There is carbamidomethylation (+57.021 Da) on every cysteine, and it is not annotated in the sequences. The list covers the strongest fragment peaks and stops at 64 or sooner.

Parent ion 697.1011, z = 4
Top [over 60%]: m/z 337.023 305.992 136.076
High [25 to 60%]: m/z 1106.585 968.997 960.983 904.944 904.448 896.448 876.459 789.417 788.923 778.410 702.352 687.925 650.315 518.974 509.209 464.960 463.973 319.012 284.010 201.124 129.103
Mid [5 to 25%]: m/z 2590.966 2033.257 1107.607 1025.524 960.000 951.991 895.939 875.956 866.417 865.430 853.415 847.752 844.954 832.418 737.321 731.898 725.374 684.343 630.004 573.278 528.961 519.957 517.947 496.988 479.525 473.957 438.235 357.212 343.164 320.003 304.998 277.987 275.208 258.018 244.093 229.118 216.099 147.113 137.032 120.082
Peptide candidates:
1. KVEPM[Oxidation]TYLGSSQNEVLNTKPDYQK | highly likely
Modifications: oxidation on M5
Chemical formula: C121H193N31O42S
Precursor mass error: +4.0 ppm
Intensity explained: 37%
Protein: Kinetochore-associated protein DSN1 homolog (DSN1, Q9H410)
Protein's organism: Homo sapiens
Residues the ladder does not order: K1-V2, P4-T6, G9-S10, S11-V15, L16-T18, P20-D21, Y22-Q23
Assignments: 147.113 (y1), 438.235 (y3), 650.315 (y5), 778.410 (y6), 1106.585 (y9), 832.418 (y14^2+), 904.448 (y16^2+), 960.983 (y17^2+), 853.415 (y22^3+), 357.212 (b3), 702.352 (b6), 129.103 (y1-18), 895.939 (y16-17^2+), 951.991 (y17-18^2+), 684.343 (b6-18), 343.164 (b6-17^2+), 509.209 (int(PM[Oxidation]TY)), 136.076 (imm Y), 904.944 (y16^2+ iso1)

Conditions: Sample from Homo sapiens. Ion dissociation was performed by HCD.